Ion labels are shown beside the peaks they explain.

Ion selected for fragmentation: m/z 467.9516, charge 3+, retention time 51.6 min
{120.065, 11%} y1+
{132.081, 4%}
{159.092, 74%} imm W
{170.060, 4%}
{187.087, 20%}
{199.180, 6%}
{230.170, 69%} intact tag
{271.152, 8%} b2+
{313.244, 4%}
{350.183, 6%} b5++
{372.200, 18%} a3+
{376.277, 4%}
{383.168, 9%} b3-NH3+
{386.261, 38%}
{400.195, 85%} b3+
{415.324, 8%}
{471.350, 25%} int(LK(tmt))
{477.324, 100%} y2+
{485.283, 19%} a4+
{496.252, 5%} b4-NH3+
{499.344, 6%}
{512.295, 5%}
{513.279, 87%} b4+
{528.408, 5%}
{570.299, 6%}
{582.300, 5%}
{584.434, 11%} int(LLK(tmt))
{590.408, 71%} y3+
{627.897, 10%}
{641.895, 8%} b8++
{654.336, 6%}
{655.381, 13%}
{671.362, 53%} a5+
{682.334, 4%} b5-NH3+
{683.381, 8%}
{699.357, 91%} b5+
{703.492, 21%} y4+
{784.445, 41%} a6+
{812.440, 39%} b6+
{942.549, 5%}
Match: RNEIWLLK(tmt)T (99%)
Modified residues: a TMT 6/10/11-plex tag on K8
Chemical formula: C62[13C]4H109N16[15N]O16
Error: -0.9 ppm
Explained intensity: 84%
Bond coverage: 7 of 8
Protein: Heme-binding protein 1 (HEBP1, Q9NRV9)
Taxon: Homo sapiens

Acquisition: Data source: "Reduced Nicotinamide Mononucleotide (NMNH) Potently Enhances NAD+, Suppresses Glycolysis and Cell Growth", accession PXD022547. Origin (species): Homo sapiens. Proteins were cut into peptides with trypsin. The spectra come from Orbitrap Fusion Lumos, and fragmentation was by HCD.